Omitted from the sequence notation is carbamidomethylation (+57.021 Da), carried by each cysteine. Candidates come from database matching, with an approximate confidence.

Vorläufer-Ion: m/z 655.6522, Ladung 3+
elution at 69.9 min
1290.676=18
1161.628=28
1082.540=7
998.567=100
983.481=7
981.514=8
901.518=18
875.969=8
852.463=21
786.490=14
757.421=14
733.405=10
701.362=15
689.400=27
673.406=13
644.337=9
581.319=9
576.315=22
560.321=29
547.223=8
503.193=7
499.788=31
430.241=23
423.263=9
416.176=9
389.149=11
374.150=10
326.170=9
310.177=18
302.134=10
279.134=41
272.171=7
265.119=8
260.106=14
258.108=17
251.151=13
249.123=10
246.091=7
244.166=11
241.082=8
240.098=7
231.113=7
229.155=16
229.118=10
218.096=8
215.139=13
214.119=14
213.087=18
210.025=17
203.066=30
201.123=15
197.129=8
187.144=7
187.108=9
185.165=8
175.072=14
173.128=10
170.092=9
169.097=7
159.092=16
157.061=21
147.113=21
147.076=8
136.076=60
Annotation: 147.11 (y1 +K), 310.18 (y2 +Y), 423.26 (y3 +I), 560.32 (y4 +H), 673.41 (y5 +I), 786.49 (y6 +L), 901.52 (y7 +D), 998.57 (y8 +P), 499.79 (y8^2+), 1161.63 (y9 +Y), 581.32 (y9^2+), 1290.68 (y10 +E), 203.07 (b2 +SD), 302.13 (b3 +V), 416.18 (b4 +N), 547.22 (b5 +M), 147.08 (y2-NH3^2+), 701.36 (y11-NH3^2+), 175.07 (a2), 201.12 (DL-CO internal), 213.09 (PD internal), 214.12 (VN internal), 218.10 (NM-CO internal), 229.12 (DL internal), 240.10 (QE-H2O internal), 246.09 (NM internal), 251.15 (IH internal), 258.11 (QE internal), 260.11 (MQ internal), 326.17 (PDL internal), 374.15 (NMQ internal), 389.15 (MQE internal), 503.19 (NMQE internal), 576.32 (PDLIH internal), 689.40 (PDLIHI internal), 136.08 (imm. Y)
Peptide candidates:
1) SDVNMQEYPDLIHIYK	almost certain, 99%
Modified residues: none
Elemental formula: C88H133N21O28S
Calculated monoisotopic mass: 1963.9350 Da
Error: -0.1 ppm
Taxon: Homo sapiens
Measured neutral mass: 1963.935 Da
Order taken from the database: S1-D2

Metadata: The analysed material came from Homo sapiens. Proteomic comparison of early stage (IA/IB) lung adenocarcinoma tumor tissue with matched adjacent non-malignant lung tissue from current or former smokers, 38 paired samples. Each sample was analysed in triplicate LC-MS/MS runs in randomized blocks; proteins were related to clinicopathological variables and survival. Sample conditions: material: lung tissue; clinical group: lung adenocarcinoma tumor; method: nanoLC-MS/MS, Q Exactive Plus, data-dependent, label-free. Fragmentation technique: HCD.